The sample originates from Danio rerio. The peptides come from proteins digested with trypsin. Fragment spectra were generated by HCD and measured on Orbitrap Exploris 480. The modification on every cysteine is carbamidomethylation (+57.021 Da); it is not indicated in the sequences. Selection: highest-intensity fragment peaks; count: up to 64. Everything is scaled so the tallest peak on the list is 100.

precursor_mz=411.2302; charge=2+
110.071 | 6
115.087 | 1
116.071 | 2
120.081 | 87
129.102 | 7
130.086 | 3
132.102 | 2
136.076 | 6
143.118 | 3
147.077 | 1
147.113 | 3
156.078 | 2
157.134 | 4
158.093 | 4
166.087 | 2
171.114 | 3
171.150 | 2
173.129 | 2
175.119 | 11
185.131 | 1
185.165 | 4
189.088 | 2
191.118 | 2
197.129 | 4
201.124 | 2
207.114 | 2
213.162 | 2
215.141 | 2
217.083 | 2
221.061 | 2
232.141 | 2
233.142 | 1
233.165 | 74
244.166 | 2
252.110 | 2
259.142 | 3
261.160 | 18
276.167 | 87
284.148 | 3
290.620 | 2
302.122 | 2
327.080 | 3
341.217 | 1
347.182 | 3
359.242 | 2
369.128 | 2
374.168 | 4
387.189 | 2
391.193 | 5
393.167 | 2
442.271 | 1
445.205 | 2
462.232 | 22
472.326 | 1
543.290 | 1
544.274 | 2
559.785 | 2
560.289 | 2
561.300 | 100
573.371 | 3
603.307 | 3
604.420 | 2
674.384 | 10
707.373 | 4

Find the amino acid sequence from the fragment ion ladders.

The neutral mass is 820.446 Da for the 2+ precursor at m/z 411.2302.

y ions: C-terminus first, starting mass water plus a proton (19.018):
y1 175.119: +156.101 = R
y2 276.167: +101.048 = T
y3 391.193: +115.026 = D
y4 462.232: +71.039 = A
y5 561.300: +99.068 = V
y6 674.384: +113.084 = L/I
From the last y ion to the intact peptide (MH+): 147.07 = F

Spectrum assigned to FIVADTR (calc. 820.444 Da). Caveat: nothing in these steps tells L from I.

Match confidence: 0.99
Fragment assignments: 561.300 [y5], 276.167 [y2], 120.081 [F immonium], 233.165 [a2], 462.232 [y4], 261.160 [b2], 175.119 [y1], 674.384 [y6], 391.193 [y3], 185.165 [internal-IV-CO], 158.093 [y1-NH3], 374.168 [y3-NH3], 259.142 [y2-NH3], 143.118 [internal-VA-CO], 171.114 [internal-VA], 544.274 [y5-NH3], 445.205 [y4-NH3], 213.162 [internal-IV], 387.189 [internal-VADT], 217.083 [internal-DT], 189.088 [internal-DT-CO], 543.290 [y5-H2O]